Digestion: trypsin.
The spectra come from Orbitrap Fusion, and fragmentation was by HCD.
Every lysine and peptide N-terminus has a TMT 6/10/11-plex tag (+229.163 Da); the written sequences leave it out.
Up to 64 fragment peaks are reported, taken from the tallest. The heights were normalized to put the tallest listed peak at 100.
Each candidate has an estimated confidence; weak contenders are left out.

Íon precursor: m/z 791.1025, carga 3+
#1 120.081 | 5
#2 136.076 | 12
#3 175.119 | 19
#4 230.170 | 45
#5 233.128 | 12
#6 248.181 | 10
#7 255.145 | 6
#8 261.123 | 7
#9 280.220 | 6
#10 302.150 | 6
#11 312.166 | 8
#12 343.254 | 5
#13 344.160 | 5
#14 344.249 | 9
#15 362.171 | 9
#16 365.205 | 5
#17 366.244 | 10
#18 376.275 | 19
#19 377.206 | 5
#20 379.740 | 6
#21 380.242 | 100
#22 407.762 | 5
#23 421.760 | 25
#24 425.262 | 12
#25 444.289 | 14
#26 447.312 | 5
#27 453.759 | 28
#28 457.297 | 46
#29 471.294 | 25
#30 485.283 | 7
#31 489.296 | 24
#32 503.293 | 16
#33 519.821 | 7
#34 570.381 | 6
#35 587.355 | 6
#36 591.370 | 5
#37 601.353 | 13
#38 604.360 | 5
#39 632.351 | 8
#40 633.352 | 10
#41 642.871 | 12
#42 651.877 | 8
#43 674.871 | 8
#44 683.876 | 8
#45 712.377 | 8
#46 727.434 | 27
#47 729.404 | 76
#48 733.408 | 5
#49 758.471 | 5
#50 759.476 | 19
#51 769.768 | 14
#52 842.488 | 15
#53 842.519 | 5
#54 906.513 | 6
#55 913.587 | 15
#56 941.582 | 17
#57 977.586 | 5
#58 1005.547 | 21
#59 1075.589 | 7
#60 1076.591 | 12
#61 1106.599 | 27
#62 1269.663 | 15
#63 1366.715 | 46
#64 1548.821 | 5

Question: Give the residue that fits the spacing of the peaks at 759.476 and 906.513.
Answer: Between the peaks lies a gap of 147.037, matching methionine (M) with oxidation, for which the residue mass is 147.035.

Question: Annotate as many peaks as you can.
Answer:
* 120.08 = immonium F
* 136.08 = immonium Y
* 175.12 = y1
* 230.17 = intact tag
* 233.13 = internal PY-28
* 255.15 = y2-17
* 261.12 = internal PY
* 302.15 = internal PFG
* 312.17 = y3-17
* 344.16 = internal PYT-18
* 362.17 = internal PYT
* 365.21 = y7^2+
* 380.24 = b3^2+
* 453.76 = b4^2+
* 485.28 = y5
* 503.29 = b5^2+
* 632.35 = y6
* 633.35 = b7^2+
* 674.87 = b8-18^2+
* 683.88 = b8^2+
* 712.38 = y7-17
* 729.40 = y7
* 759.48 = b3
* 769.77 = parent-64^3+
* 842.49 = y8
* 842.52 = b4-64
* 906.51 = b4
* 941.58 = b5-64
* 1005.55 = y9
* 1106.60 = y10
* 1269.66 = y11
* 1366.72 = y12
* 1548.82 = y14-64

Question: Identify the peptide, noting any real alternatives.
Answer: KGDM(+15.99)VPYTYLPFGVGPR
Confidence in the match: very high, 99%
Other possibilities: none

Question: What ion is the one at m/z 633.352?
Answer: The signal at m/z 633.352 corresponds to b7^2+, namely the first 7 residues (KGDMVPY), charge 2+.

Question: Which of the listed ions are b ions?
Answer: b3, b4, b5, b7 and b8.

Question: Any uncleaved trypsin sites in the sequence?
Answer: Missed after K1; count 1.